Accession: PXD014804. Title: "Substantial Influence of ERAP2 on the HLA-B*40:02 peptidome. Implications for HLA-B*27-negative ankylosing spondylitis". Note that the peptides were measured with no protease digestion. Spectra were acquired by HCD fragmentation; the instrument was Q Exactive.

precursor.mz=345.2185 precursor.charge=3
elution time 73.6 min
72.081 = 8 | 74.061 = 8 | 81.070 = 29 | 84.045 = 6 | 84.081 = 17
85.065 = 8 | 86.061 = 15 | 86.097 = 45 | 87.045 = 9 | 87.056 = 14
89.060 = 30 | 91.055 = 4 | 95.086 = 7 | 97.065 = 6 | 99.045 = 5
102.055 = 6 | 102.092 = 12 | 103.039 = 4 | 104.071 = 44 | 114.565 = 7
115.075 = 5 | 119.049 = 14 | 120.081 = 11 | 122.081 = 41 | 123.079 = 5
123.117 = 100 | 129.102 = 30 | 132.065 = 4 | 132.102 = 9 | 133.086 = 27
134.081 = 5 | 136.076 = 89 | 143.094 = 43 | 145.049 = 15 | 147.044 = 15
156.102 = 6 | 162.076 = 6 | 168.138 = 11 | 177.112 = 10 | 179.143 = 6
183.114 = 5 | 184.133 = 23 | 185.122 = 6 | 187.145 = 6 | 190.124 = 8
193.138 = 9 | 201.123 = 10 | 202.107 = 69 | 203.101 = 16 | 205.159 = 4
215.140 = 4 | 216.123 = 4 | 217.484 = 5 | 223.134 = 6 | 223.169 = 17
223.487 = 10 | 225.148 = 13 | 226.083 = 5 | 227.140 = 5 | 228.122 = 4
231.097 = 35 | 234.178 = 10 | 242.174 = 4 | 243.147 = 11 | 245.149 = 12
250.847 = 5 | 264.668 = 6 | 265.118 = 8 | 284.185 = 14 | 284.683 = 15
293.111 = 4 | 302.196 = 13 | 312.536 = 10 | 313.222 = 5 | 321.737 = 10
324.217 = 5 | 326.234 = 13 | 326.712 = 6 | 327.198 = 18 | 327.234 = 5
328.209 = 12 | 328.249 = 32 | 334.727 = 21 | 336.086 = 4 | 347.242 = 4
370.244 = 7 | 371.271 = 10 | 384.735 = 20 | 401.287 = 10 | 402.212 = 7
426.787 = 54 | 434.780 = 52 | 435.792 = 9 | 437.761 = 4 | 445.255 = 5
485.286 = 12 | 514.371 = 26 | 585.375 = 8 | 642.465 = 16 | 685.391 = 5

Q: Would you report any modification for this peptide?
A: No, nothing to report.

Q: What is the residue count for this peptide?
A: 8 amino acid residues.

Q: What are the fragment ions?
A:
132.102: y1
401.287: y3
514.371: y4
642.465: y5
321.737: y5^2+
371.271: y6^2+
435.792: y7^2+
293.111: b2
313.222: y5-NH3^2+
426.787: y7-H2O^2+
265.118: a2
72.081: imm. V
84.045: imm. E-H2O
84.081: imm. K-NH3
86.097: imm. L/I
102.055: imm. E
136.076: imm. Y

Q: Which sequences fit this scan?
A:
  YEVKLRLL, 0.99

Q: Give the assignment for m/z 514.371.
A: The peak at m/z 514.371 is assigned to y4, which represents the last 4 residues (LRLL), charge 1+.

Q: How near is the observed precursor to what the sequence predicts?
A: Theoretical m/z = 345.2183, thus error = +0.5 ppm.

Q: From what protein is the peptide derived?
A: Helicase MOV-10 (MOV10, Q9HCE1), residues 336 to 343.